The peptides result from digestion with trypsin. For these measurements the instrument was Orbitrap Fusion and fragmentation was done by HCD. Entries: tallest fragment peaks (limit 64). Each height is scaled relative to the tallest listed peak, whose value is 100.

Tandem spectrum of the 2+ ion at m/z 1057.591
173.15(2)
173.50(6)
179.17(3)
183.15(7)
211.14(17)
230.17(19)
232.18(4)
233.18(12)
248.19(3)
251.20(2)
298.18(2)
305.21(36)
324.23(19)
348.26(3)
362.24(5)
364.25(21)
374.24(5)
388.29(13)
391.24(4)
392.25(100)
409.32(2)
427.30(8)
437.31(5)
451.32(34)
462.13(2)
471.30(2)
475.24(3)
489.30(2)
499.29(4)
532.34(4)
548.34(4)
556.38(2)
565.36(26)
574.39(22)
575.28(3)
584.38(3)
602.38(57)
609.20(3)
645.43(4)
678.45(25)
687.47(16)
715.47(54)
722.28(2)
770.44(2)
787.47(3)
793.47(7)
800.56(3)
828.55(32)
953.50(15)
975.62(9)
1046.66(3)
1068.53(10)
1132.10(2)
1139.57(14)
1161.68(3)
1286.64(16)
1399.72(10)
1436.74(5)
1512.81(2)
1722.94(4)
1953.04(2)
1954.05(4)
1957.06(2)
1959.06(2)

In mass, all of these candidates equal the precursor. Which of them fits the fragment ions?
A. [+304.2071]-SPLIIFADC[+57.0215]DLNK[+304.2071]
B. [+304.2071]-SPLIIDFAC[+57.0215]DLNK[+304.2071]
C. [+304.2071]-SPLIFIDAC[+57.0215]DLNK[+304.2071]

Answer A: [+304.2071]-SPLIIFADC[+57.0215]DLNK[+304.2071]. Matches (b and y ions) = 20 for A, 16 for B and 16 for C.

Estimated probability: 99%
Peak assignments: 183.15 -> int. PL-CO, 211.14 -> int. PL, 305.21 -> tag ion, 324.23 -> int. PLI, 364.25 -> a1+, 392.25 -> b1+, 437.31 -> int. PLII, 451.32 -> y1+, 462.13 -> int. ADC[+57.0215]D, 489.30 -> b2+, 548.34 -> y2-NH3+, 565.36 -> y2+, 574.39 -> a3+, 584.38 -> b3-H2O+, 602.38 -> b3+, 678.45 -> y3+, 687.47 -> a4+, 715.47 -> b4+, 793.47 -> y4+, 800.56 -> a5+, 828.55 -> b5+, 953.50 -> y5+, 975.62 -> b6+, 1046.66 -> b7+, 1068.53 -> y6+, 1139.57 -> y7+, 1161.68 -> b8+, 1286.64 -> y8+, 1399.72 -> y9+, 1436.74 -> b10+, 1512.81 -> y10+, 1722.94 -> y12+